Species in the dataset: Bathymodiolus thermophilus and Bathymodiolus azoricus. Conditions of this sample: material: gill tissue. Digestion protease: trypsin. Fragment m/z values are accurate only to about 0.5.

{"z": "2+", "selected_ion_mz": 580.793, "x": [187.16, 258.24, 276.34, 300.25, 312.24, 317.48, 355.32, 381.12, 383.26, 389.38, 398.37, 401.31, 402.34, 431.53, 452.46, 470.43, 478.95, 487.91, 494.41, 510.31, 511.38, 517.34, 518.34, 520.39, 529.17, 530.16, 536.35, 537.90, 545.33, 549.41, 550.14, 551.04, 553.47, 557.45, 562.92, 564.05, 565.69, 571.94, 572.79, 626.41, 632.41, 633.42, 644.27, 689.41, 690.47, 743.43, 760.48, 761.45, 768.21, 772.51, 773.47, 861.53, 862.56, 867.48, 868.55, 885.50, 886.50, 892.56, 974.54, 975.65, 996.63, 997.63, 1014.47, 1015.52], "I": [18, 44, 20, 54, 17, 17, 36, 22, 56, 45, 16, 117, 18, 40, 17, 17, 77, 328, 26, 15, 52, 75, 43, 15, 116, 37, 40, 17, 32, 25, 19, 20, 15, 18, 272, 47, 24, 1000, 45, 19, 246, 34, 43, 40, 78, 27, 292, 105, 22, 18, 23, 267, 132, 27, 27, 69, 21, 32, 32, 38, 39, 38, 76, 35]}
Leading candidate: ADLTQDQIEK 99%
Modified residues: none
Calculated monoisotopic mass: 1159.5721 Da
Matched intensity: 74%
Backbone bonds with an ion: 9 of 9
Interpreted peaks: 571.94 -> prec-H2O 2+, 487.91 -> y8 2+, 760.48 -> y6, 861.53 -> y7, 632.41 -> y5, 862.56 -> y7 M+1, 401.31 -> b4, 529.17 -> b5, 761.45 -> y6 M+1, 1014.47 -> b9, 517.34 -> y4, 885.50 -> b8, 383.26 -> b4-H2O, 300.25 -> b3, 511.38 -> b5-H2O, 389.38 -> y3, 258.24 -> y2-H2O, 644.27 -> b6, 996.63 -> b9-H2O, 530.16 -> b5 M+1, 1015.52 -> b9 M+1, 633.42 -> y5 M+1, 545.33 -> y9 2+, 974.54 -> y8, 867.48 -> b8-H2O, 868.55 -> b8-NH3, 743.43 -> y6-NH3, 886.50 -> b8 M+1, 402.34 -> b4 M+1, 187.16 -> b2